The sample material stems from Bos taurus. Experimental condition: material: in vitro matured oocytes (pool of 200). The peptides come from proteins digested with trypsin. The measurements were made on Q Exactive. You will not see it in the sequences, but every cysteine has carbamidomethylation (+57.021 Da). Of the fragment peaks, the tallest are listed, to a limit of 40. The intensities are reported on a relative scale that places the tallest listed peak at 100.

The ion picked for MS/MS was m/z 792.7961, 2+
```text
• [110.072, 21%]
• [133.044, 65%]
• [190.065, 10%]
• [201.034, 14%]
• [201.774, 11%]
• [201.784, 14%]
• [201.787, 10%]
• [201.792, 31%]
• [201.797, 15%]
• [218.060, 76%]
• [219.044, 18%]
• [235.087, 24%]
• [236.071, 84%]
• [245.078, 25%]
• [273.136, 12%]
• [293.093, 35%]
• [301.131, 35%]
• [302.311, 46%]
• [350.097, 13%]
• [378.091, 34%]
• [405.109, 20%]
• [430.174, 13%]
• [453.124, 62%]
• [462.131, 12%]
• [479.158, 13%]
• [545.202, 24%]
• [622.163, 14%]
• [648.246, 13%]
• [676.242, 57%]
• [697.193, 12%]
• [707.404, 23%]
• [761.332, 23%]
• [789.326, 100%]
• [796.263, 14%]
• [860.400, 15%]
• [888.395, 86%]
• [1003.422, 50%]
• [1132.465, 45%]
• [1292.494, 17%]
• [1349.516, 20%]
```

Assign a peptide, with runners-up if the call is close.
HYEDMIVDECGCG
Confidence: 99%
Next best: none

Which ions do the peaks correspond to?
789.326 = b6 | 888.395 = b7 | 236.071 = y2 | 218.060 = y2-H2O | 133.044 = imm. C(cam) | 453.124 = y4 | 676.242 = b5 | 1003.422 = b8 | 1132.465 = b9 | 293.093 = y3 | 301.131 = b2 | 378.091 = internal CGC | 245.078 = internal ED | 545.202 = b4 | 761.332 = a6 | 110.072 = imm. H | 1349.516 = b11 | 405.109 = internal DEC | 1292.494 = b10 | 860.400 = a7 | 796.263 = y7 | 430.174 = b3 | 648.246 = a5 | 462.131 = internal DECG | 697.193 = y6 | 273.136 = a2

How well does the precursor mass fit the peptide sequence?
From the calculated m/z, 792.7918, an error of +5.4 ppm follows.

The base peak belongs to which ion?
The peak at m/z 789.326 is assigned to b6, which represents the first 6 residues (HYEDMI), charge 1+.